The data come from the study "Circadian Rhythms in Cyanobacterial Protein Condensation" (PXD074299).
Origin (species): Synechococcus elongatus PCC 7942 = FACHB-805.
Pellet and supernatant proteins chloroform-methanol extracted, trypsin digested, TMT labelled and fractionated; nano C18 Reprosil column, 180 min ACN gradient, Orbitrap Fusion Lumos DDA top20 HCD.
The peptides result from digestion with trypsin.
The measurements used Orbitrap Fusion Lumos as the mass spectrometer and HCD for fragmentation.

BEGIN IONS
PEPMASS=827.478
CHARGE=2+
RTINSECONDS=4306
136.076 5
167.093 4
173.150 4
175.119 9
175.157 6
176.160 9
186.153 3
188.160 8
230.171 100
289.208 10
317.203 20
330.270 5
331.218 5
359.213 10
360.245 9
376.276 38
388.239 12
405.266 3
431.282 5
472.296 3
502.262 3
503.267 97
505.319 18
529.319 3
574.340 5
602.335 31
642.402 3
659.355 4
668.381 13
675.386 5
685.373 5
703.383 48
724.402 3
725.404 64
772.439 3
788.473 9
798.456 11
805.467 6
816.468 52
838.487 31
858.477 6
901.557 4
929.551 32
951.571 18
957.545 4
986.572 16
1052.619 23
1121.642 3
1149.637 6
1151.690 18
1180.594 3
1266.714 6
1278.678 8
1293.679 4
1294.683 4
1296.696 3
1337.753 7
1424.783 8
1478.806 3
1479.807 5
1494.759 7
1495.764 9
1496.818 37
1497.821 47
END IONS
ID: (+229.16)-SADVTLIGYEK(+229.16), almost certain, 99%
Mods: a TMT 6/10/11-plex tag on the N-terminus and a TMT 6/10/11-plex tag on K11 | Elemental formula: C69[13C]8H126N14[15N]2O23 | Calculated monoisotopic mass: 1652.9391 Da | Matched intensity: 75% | Cleavages seen: 10 of 10 | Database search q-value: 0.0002 | Measured neutral mass: 1652.941 Da
Ion assignments:
376.276,y1
505.319,y2
668.381,y3
725.404,y4
838.487,y5
951.571,y6
1052.619,y7
1151.690,y8
1266.714,y9
1337.753,y10
317.203,b1
388.239,b2
503.267,b3
602.335,b4
703.383,b5
816.468,b6
929.551,b7
986.572,b8
1149.637,b9
1278.678,b10
685.373,b5-H2O
798.456,b6-H2O
289.208,a1
360.245,a2
574.340,a4
675.386,a5
788.473,a6
901.557,a7
1121.642,a9
136.076,Imm-Y
230.171,whole tag